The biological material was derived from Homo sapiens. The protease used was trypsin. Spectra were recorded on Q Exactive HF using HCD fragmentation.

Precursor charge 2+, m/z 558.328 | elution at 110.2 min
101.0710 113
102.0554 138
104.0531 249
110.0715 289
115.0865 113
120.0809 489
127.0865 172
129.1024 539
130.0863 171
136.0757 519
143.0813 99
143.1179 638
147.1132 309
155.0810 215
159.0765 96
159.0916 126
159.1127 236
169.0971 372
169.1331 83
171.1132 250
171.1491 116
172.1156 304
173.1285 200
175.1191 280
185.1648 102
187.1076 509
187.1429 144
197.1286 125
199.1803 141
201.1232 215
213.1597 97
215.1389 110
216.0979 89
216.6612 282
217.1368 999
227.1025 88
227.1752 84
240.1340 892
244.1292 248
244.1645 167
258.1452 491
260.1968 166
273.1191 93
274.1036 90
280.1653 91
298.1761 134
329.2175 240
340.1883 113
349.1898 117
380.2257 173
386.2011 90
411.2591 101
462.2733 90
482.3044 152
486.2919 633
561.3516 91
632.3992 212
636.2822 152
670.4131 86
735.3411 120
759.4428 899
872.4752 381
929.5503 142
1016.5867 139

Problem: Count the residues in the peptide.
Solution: The peptide is 11 residues long.

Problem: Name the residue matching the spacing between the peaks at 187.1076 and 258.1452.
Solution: The step is 71.0376; alanine (A) has residue mass 71.0371 and matches it.

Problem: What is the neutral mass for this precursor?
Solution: Taking the proton mass 1.00728 off the m/z and then multiplying by 2 gives 1114.641 Da.

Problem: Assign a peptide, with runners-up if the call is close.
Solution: VSAVPTVLAMK
Confidence: high, 99%

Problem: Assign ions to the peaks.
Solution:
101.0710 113 none
102.0554 138 none
104.0531 249 Imm-M
110.0715 289 none
115.0865 113 none
120.0809 489 none
127.0865 172 none
129.1024 539 y1-H2O
130.0863 171 y1-NH3
136.0757 519 none
143.0813 99 none
143.1179 638 none
147.1132 309 y1
155.0810 215 none
159.0765 96 none
159.0916 126 none
159.1127 236 a2
169.0971 372 b2-H2O
169.1331 83 none
171.1132 250 none
171.1491 116 none
172.1156 304 none
173.1285 200 none
175.1191 280 none
185.1648 102 none
187.1076 509 b2
187.1429 144 none
197.1286 125 none
199.1803 141 none
201.1232 215 none
213.1597 97 none
215.1389 110 none
216.0979 89 none
216.6612 282 none
217.1368 999 none
227.1025 88 none
227.1752 84 none
240.1340 892 b3-H2O
244.1292 248 none
244.1645 167 none
258.1452 491 b3
260.1968 166 none
273.1191 93 none
274.1036 90 none
280.1653 91 int VPT-H2O
298.1761 134 int VPT
329.2175 240 none
340.1883 113 none
349.1898 117 y3
380.2257 173 y7^2
386.2011 90 none
411.2591 101 int PTVL
462.2733 90 y4
482.3044 152 none
486.2919 633 none
561.3516 91 y5
632.3992 212 none
636.2822 152 none
670.4131 86 none
735.3411 120 none
759.4428 899 y7
872.4752 381 none
929.5503 142 y9
1016.5867 139 y10

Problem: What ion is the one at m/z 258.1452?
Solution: m/z 258.1452 corresponds to b3, i.e. the first 3 residues (VSA), charge 1+.

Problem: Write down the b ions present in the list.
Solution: b2 and b3.

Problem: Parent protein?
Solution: Thioredoxin, mitochondrial (TXN2, Q99757), residues 130 to 140.